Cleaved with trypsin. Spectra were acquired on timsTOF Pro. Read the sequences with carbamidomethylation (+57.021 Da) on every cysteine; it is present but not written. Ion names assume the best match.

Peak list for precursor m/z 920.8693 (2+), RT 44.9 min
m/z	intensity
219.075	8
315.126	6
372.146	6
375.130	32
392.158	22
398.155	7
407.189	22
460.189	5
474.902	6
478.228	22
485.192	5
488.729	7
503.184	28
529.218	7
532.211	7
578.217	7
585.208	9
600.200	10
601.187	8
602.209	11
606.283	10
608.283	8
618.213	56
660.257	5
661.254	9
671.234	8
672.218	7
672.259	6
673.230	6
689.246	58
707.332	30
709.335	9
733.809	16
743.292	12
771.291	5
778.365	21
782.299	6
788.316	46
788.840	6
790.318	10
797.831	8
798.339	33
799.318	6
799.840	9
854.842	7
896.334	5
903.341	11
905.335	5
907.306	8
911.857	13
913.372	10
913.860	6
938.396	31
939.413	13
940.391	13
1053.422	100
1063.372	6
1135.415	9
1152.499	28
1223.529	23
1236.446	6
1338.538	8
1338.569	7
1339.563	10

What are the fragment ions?
y3 at 407.189 | y4 at 478.228 | y5 at 606.283 | y6 at 707.332 | y7 at 778.365 | y8 at 938.396 | y9 at 1053.422 | y10 at 1152.499 | y11 at 1223.529 | y12 at 1338.538 | y13^2 at 733.809 | y14^2 at 797.831 | b3 at 375.130 | b4 at 503.184 | b5 at 618.213 | b6 at 689.246 | b7 at 788.316 | b8 at 903.341 | b9 at 1063.372 | y14-H2O^2 at 788.840 | y15-NH3^2 at 854.842 | b5-H2O at 600.200 | b5-NH3 at 601.187 | b6-H2O at 671.234 | b6-NH3 at 672.218 | b7-NH3 at 771.291 | a2 at 219.075 | a6 at 661.254 | parent-H2O^2 at 911.857 | int. QDA at 315.126 | int. QQD at 372.146

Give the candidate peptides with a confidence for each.
DMQQDAVDCATQAMEK (prob. 99%)

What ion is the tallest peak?
m/z: 1053.422 | Ion: y9 | Description: the last 9 residues (DCATQAMEK), charge 1+

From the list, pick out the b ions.
b3, b4, b5, b6, b7, b8 and b9.